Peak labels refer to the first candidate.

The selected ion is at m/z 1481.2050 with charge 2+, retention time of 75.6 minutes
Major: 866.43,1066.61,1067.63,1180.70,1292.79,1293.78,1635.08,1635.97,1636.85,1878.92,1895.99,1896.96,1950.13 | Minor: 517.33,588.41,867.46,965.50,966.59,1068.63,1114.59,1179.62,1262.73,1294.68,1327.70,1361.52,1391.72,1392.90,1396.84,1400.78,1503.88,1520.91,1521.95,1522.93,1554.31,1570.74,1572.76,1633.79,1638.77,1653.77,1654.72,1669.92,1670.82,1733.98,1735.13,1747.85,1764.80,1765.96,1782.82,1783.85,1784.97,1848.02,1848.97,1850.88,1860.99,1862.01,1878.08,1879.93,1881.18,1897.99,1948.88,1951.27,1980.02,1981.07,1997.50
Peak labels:
  517.33 y_4
  588.41 y_5
  866.43 y_7 or b_8-H2O
  965.50 y_8
  1066.61 y_9
  1067.63 y_9 isotope
  1114.59 b_10
  1179.62 y_10
  1292.79 y_11
  1293.78 y_11 isotope
  1327.70 b_12
  1391.72 y_12
  1503.88 y_13-NH3
  1520.91 y_13
  1521.95 y_13 isotope
  1570.74 b_14
  1635.08 y_14
  1733.98 y_15
  1735.13 y_15 isotope
  1764.80 b_16-H2O
  1782.82 b_16
  1848.02 y_16
  1878.08 b_17-H2O
  1878.92 b_17-NH3
  1879.93 b_17-NH3 isotope
  1895.99 b_17
  1896.96 b_17 isotope
  1980.02 b_18-NH3
  1981.07 b_18-NH3 isotope
Suggested sequence: FNFSDDSAETNVNEVLITVYDALQEK (near certain)
Mods: none
Explained intensity: 58%
Cleavages seen: 11 of 25
Source protein: UPF0297 protein YrzL (yrzL, Q7WY61)
Residues: 10-35
Measured neutral mass: 2960.395 Da
Stretches of unproven order: F1-T10, V19-D21, L23-K26

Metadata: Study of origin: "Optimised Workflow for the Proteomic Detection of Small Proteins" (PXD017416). Source species: Bacillus subtilis subsp. subtilis str. 168. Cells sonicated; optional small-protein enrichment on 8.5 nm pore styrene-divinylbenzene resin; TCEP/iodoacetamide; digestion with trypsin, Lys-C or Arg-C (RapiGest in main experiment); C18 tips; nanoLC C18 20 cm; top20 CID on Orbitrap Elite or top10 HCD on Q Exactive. Sample conditions: strain: 168 trp+; material: cells (intracellular proteins); extract: Lys-C digest; method: LTQ Orbitrap Elite, CID. Digested with trypsin. Which fragmentation method? CID. Fragment tolerance: 0.5 m/z.